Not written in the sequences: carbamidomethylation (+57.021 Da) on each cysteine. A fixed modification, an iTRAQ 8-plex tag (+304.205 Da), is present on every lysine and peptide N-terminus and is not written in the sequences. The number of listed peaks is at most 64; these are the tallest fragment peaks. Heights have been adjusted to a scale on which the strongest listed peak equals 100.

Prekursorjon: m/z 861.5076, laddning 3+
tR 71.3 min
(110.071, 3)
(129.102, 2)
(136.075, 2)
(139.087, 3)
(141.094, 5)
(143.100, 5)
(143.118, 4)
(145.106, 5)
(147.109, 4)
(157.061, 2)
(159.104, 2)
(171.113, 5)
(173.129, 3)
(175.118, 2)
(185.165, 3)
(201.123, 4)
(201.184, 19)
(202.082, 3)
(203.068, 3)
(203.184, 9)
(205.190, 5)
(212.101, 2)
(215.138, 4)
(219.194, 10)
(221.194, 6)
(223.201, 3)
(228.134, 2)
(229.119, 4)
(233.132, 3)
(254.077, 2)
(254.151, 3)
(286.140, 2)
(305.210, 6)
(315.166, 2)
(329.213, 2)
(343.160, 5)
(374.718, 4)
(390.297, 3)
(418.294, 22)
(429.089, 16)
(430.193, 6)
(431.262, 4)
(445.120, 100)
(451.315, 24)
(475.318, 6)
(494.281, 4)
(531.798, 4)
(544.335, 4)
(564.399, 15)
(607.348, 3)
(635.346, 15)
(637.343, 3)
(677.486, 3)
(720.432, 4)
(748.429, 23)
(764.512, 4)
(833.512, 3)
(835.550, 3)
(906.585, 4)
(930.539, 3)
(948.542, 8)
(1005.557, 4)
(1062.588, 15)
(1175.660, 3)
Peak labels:
  202.082 int SGG
  228.134 int GGL
  286.140 int GLD
  305.210 tag ion
  315.166 int LSGG
  343.160 int GGLD
  390.297 a1
  418.294 b1
  451.315 y1
  475.318 b2
  564.399 y2
  607.348 a3
  635.346 b3
  677.486 y3
  720.432 a4
  748.429 b4
  764.512 y4
  835.550 y5
  906.585 y6
  930.539 b6-H2O
  948.542 b6
  1005.557 b7
  1062.588 b8
  1175.660 b9
Plausible peptides:
  IGCLLSGGLDSSLVAASLLK - almost certain, 99%
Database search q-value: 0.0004
Precursor neutral mass: 2581.501 Da

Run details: In terms of species, the sample is from Rattus rattus. Protease used: trypsin. Peptides were fragmented with HCD and the spectra were recorded on LTQ Orbitrap Velos.